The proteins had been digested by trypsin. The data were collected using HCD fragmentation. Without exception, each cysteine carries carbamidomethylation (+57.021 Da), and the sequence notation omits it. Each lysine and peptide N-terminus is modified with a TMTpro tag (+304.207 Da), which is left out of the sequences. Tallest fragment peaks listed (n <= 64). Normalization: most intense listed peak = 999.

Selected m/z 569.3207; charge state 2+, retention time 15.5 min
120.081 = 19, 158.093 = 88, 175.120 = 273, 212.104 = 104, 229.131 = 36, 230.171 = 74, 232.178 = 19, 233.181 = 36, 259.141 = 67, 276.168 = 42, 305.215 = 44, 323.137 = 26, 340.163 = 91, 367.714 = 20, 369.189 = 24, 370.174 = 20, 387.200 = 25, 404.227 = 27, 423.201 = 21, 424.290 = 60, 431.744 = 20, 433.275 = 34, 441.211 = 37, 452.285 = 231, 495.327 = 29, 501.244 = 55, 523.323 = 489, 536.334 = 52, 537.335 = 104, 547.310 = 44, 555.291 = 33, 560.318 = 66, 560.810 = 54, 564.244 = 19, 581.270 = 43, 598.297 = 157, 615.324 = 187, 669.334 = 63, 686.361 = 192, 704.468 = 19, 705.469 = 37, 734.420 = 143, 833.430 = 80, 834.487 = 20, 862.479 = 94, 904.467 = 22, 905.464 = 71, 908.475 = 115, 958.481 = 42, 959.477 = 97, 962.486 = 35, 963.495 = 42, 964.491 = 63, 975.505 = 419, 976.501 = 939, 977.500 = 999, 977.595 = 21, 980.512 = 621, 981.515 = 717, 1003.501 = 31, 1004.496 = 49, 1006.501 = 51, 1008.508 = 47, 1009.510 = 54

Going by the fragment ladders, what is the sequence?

With m/z 569.3207 and charge 2+, the precursor has a neutral mass of 1136.627 Da.

Beginning at water plus a proton (19.018), read the y ions from the C-terminus:
y1 175.120: +156.102 = R
y2 276.168: +101.048 = T
y3 404.227: +128.059 = Q
y5 615.324: +211.097 = a gap that could be N + P
y6 686.361: +71.037 = A
From the last y ion up to MH+: 451.27 = F with the terminal +304.21

b ladder (N-terminus first), start = proton (1.007):
b1 452.285: +451.278 = F with the terminal +304.21
b2 523.323: +71.038 = A
b4 734.420: +211.097 = a gap that could be N + P
b5 862.479: +128.059 = Q
Gap between the last b ion and the whole peptide (MH+, less water): 257.14 = a gap that could be R + T

From these steps alone: FA(211.097 Da)QTR.

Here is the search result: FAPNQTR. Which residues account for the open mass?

211.097 = PN (calculated 211.096)
Calculated mass 1136.626 Da; observed 1136.627 Da.

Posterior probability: 0.99
Fragment matches: 175.120 (y1) | 276.168 (y2) | 404.227 (y3) | 615.324 (y5) | 686.361 (y6) | 452.285 (b1) | 523.323 (b2) | 734.420 (b4) | 862.479 (b5) | 158.093 (y1-NH3) | 259.141 (y2-NH3) | 387.200 (y3-NH3) | 501.244 (y4-NH3) | 598.297 (y5-NH3) | 669.334 (y6-NH3) | 424.290 (a1) | 495.327 (a2) | 834.487 (a5) | 560.318 (p-H2O²⁺) | 560.810 (p-NH3²⁺) | 340.163 (int(PNQ)) | 441.211 (int(PNQT)) | 120.081 (immonium F) | 305.215 (tag ion)